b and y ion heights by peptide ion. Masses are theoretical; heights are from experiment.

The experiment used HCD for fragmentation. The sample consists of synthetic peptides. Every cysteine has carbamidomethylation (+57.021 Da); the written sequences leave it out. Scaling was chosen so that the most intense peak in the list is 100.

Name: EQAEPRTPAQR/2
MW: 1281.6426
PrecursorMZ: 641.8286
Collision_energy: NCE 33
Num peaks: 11
175.12 26 y1
258.11 12 b2
329.15 8 b3
413.24 100 y7^2
458.19 3 b4
471.27 10 y4
572.32 6 y5
577.31 40 y10^2
711.34 4 b6
980.48 4 b9
1108.54 18 b10

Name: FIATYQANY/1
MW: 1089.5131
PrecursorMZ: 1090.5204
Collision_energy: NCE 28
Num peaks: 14
182.08 2 y1
261.16 89 b2
296.12 43 y2
332.20 76 b3
367.16 26 y3
433.24 100 b4
495.22 77 y4
596.31 48 b5
658.28 32 y5
724.37 55 b6
759.33 13 y6
795.40 57 b7
830.37 11 y7
909.45 12 b8

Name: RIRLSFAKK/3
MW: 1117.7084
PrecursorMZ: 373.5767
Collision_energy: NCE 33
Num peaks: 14
147.11 56 y1
213.65 16 b3^2
270.19 9 b2
275.21 7 y2
313.71 19 b5^2
346.24 5 y3
387.24 36 b6^2
422.76 44 b7^2
486.81 100 b8^2
493.31 3 y4
580.35 4 y5
626.41 3 b5
773.48 11 b6
844.52 11 b7

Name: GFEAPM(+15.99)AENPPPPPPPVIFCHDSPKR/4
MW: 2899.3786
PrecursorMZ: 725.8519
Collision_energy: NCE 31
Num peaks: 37
175.12 21 y1
205.10 62 b2
334.14 39 b3
370.20 4 y6^2
400.27 4 y3
405.18 11 b4
450.21 4 y7^2
484.92 7 y12^3
487.30 40 y4
502.23 2 b5
517.27 7 y13^3
523.75 5 y8^2
549.62 15 y14^3
580.29 3 y9^2
581.97 17 y15^3
602.33 9 y5
614.32 9 y16^3
629.82 2 y10^2
646.67 7 y17^3
649.27 3 b6
678.35 23 y11^2
720.30 4 b7
726.87 100 y12^2
739.38 8 y6
775.40 89 y13^2
823.93 82 y14^2
849.34 3 b8
872.45 41 y15^2
899.42 11 y7
920.98 13 y16^2
963.39 22 b9
969.51 6 y17^2
1046.48 11 y8
1159.57 6 y9
1258.64 4 y10
1355.69 18 y11
1452.74 18 y12

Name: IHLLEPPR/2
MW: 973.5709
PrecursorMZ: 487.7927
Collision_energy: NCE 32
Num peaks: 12
175.12 5 y1
251.15 74 b2
272.17 1 y2
364.23 27 b3
369.22 49 y3
431.25 45 y7^2
477.32 2 b4
498.27 11 y4
606.36 2 b5
611.35 52 y5
724.44 100 y6
861.49 2 y7

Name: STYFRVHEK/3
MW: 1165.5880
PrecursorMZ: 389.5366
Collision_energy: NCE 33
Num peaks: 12
147.11 63 y1
189.09 30 b2
276.16 34 y2
334.70 7 y5^2
408.23 62 y6^2
413.21 22 y3
489.76 100 y7^2
540.29 59 y8^2
655.32 4 b5
668.38 20 y5
815.45 54 y6
978.52 5 y7

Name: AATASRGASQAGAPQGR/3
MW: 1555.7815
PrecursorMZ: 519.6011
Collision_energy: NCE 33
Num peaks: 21
143.08 19 b2
175.12 14 y1
229.13 30 y4^2
232.14 3 y2
244.13 7 b3
360.20 3 y3
387.20 16 b9^2
457.25 82 y4
515.26 8 b12^2
528.29 13 y5
578.30 2 y12^2
585.31 69 y6
621.82 26 y13^2
656.35 41 y7
657.34 53 y14^2
686.36 10 b8
707.86 100 y15^2
743.38 15 y16^2
773.39 6 b9
901.45 8 b10
999.50 2 y11

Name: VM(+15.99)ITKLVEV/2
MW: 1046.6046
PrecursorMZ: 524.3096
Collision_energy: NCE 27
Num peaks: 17
118.09 20 y1
247.11 40 b2
346.20 2 y3
360.20 10 b3
401.25 5 b7^2
459.28 2 y4
461.24 6 b4
465.77 20 b8^2
474.78 16 y8^2
587.38 6 y5
589.34 3 b5
688.42 24 y6
702.42 20 b6
801.49 100 b7
801.51 100 y7
930.53 22 b8
948.54 13 y8

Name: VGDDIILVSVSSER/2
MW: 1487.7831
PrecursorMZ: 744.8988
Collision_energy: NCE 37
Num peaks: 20
157.10 10 b2
175.12 28 y1
272.12 17 b3
304.16 3 y2
387.15 56 b4
391.19 7 y3
478.23 15 y4
500.24 19 b5
577.29 13 y5
613.32 6 b6
664.33 67 y6
726.40 2 b7
763.39 70 y7
876.48 100 y8
989.56 79 y9
1102.65 10 y10
1217.67 5 y11
1314.68 1 b13
1332.70 2 y12
1389.72 5 y13

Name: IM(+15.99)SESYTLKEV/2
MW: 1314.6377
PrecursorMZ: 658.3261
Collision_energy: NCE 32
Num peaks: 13
118.09 6 y1
261.13 57 b2
348.16 13 b3
375.22 81 y3
477.20 16 b4
488.31 26 y4
589.36 23 y5
599.79 10 b10^2
752.42 14 y6
839.45 26 y7
968.49 14 y8
1055.53 100 y9
1202.56 25 y10

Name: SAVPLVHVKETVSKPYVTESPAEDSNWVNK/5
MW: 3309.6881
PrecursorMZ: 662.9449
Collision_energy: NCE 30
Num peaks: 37
131.08 51 y2^2
147.11 25 y1
159.08 100 b2
258.14 70 b3
261.16 76 y2
273.66 2 y4^2
330.68 2 y5^2
355.20 2 b4
360.22 40 y3
374.19 4 y6^2
402.24 2 b8^2
431.71 4 y7^2
468.28 3 b5
496.23 2 y8^2
546.30 37 y4
567.35 3 b6
580.27 48 y10^2
612.35 2 b17^3
623.79 6 y11^2
630.87 2 b12^2
660.35 31 y5
689.05 9 b19^3
718.06 8 b20^3
738.43 2 b14^2
747.38 41 y6
750.41 4 b21^3
803.48 4 b8
855.45 3 b24^3
862.41 56 y7
884.46 4 b25^3
968.55 3 b18^2
991.45 36 y8
1033.07 16 b19^2
1062.49 16 y9
1076.59 18 b20^2
1159.54 9 y10
1254.62 3 y22^2

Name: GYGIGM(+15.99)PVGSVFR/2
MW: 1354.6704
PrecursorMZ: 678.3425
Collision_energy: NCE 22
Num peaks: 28
175.12 3 y1
221.09 4 b2
278.11 18 b3
322.19 5 y2
381.22 2 y7^2
391.20 15 b4
421.26 2 y3
448.22 5 b5
454.74 4 y8^2
483.25 5 y9^2
508.29 4 y4
539.79 13 y10^2
565.31 21 y5
568.30 40 y11^2
595.25 30 b6
649.83 4 y12^2
664.38 2 y6
692.31 1 b7
761.43 100 y7
791.38 10 b8
848.40 2 b9
908.47 15 y8
935.43 1 b10
965.49 68 y9
1034.50 1 b11
1078.57 2 y10
1135.59 5 y11
1181.57 2 b12

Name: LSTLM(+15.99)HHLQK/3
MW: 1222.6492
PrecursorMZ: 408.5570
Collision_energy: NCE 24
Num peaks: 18
147.11 6 y1
201.12 10 b2
263.16 1 y4^2
275.17 4 y2
302.17 1 b3
331.69 1 y5^2
388.26 4 y3
405.21 6 y6^2
418.71 1 b7^2
461.75 12 y7^2
512.27 52 y8^2
525.31 6 y4
539.28 1 b9^2
555.79 100 y9^2
662.37 6 y5
809.41 5 y6
836.41 3 b7
922.49 2 y7